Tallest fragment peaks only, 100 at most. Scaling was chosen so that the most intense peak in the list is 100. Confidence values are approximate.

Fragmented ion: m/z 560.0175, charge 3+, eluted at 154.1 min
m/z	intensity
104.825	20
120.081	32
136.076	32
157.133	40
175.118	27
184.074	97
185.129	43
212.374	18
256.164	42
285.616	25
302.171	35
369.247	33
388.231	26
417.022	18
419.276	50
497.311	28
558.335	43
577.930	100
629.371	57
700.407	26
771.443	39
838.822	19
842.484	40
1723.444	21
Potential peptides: {"ALALLGALLAAAAAVAAAR": "99%"}
Mods: none; Calculated mass: 1677.0301 Da; Intensity explained: 46%; Bonds covered: 10 of 18; Observed mass: 1677.031 Da
Ions assigned: 629.371 is y7+ | 558.335 is y6+ | 185.129 is b2+ | 256.164 is b3+ | 157.133 is a2+ | 842.484 is y10+ | 771.443 is y9+ | 369.247 is b4+ | 175.118 is y1+ | 388.231 is y4+ | 700.407 is y8+

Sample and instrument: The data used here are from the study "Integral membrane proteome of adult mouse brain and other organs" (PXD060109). Sample: Mus musculus. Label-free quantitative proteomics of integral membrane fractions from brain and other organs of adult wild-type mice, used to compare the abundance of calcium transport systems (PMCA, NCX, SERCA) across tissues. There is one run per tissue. Recorded for this sample: genotype: wild type; material: bladder; extract: integral membrane fraction (carbonate-extracted); time: adult. Enzymatic digestion was performed using trypsin.